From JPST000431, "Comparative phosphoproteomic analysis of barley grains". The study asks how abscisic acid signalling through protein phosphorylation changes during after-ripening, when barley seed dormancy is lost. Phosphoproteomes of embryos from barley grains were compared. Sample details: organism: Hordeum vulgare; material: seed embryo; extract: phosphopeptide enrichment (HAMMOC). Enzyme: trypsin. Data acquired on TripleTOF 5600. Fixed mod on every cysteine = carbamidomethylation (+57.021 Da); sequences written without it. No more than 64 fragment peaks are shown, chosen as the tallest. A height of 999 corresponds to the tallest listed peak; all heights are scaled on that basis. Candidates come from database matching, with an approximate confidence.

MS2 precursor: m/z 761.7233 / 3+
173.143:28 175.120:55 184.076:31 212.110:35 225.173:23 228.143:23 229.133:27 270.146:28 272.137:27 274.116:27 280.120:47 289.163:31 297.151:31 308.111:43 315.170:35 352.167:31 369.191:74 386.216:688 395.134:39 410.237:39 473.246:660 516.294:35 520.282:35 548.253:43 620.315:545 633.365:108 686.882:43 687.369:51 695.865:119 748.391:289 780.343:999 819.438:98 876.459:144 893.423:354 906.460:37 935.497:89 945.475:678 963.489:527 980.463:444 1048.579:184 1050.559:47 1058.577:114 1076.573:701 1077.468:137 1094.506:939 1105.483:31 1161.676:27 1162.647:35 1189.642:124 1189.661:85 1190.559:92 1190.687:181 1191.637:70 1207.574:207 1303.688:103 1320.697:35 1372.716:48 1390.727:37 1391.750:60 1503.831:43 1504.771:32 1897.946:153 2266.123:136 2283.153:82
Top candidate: RLYSLDAGSIINSLCFSPNR
Match confidence: very strong, 99%
Runners-up: none close
Modifications: only the fixed ones
Chemical formula: C99H159N29O31S
Theoretical neutral mass: 2282.1478 Da
Precursor error: +0.1 ppm
Intensity explained: 87%
Backbone bonds with an ion: 16 of 19
Order taken from the database: R1-S4
Labelled peaks:
173.143 28 ?
175.120 55 y1+
184.076 31 ?
212.110 35 ?
225.173 23 ?
228.143 23 ?
229.133 27 ?
270.146 28 ?
272.137 27 y2-NH3+
274.116 27 ?
280.120 47 ?
289.163 31 y2+
297.151 31 ?
308.111 43 ?
315.170 35 ?
352.167 31 ?
369.191 74 y3-NH3+
386.216 688 y3+
395.134 39 ?
410.237 39 ?
473.246 660 y4+
516.294 35 ?
520.282 35 b4+
548.253 43 ?
620.315 545 y5+
633.365 108 b5+
686.882 43 ?
687.369 51 b13-NH3++
695.865 119 b13++
748.391 289 b6+
780.343 999 y6+
819.438 98 b7+
876.459 144 b8+
893.423 354 y7+
906.460 37 ?
935.497 89 a9+
945.475 678 b9-H2O+
963.489 527 b9+
980.463 444 y8+
1048.579 184 a10+
1050.559 47 ?
1058.577 114 b10-H2O+
1076.573 701 b10+
1077.468 137 y9-NH3+
1094.506 939 y9+
1105.483 31 ?
1161.676 27 ?
1162.647 35 ?
1189.642 124 ?
1189.661 85 b11+
1190.559 92 y10-NH3+
1190.687 181 ?
1191.637 70 ?
1207.574 207 y10+
1303.688 103 b12+
1320.697 35 y11+
1372.716 48 b13-H2O+
1390.727 37 b13+
1391.750 60 ?
1503.831 43 b14+
1504.771 32 ?
1897.946 153 b17+
2266.123 136 ?
2283.153 82 precursor+